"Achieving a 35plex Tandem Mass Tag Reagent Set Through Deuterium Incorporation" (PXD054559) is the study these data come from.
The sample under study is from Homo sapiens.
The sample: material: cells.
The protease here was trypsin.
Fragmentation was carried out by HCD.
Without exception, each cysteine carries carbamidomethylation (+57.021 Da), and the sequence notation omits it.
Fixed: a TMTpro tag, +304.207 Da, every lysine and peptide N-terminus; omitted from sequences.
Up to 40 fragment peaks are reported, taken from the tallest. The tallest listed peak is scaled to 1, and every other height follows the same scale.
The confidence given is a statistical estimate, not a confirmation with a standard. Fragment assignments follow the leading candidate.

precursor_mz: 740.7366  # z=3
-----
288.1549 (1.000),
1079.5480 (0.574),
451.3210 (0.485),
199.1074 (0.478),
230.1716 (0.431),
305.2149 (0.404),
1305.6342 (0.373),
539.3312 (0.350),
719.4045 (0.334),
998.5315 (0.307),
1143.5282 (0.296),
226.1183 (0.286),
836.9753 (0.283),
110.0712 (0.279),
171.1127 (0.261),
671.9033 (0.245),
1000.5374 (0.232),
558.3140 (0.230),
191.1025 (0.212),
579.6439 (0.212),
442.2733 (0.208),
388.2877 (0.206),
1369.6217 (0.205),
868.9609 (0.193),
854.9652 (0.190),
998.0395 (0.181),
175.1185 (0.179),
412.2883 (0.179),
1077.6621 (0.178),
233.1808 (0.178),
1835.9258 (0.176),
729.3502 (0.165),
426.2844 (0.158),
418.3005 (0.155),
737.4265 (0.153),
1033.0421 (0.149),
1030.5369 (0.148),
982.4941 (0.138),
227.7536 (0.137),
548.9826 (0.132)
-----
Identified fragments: no ion series assigned
Hits: unknown
Neutral mass: 2219.188 Da